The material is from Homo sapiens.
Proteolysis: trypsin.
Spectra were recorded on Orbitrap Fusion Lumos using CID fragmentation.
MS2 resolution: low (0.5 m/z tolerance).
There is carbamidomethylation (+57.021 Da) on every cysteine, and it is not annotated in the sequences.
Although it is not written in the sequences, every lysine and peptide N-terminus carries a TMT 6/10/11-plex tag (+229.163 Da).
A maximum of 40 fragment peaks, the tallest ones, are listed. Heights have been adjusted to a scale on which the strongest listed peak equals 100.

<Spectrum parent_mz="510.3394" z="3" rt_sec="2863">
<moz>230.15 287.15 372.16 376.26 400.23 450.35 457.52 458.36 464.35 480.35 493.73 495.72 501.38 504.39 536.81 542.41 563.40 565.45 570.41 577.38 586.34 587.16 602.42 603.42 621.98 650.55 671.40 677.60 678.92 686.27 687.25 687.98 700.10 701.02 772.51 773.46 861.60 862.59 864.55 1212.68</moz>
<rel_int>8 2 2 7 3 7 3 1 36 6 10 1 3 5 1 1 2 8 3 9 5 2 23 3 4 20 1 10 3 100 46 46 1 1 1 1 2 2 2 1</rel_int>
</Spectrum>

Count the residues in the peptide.
Length: 8 residues.

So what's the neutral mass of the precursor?
The m/z less the proton mass (1.00728), all multiplied by 3, is 1527.996 Da.

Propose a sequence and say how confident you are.
GLGLKPEK (very high)

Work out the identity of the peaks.
376.26 (y(1)), 400.23 (b(2)), 464.35 (b(5)++), 480.35 (y(4)++), 565.45 (y(6)++), 570.41 (b(4)), 577.38 (b(7)++), 602.42 (y(3)), 603.42 (y(3) M+1), 621.98 (y(7)++)

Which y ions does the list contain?
y1, y3, y4, y6 and y7.

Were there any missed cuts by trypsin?
None present.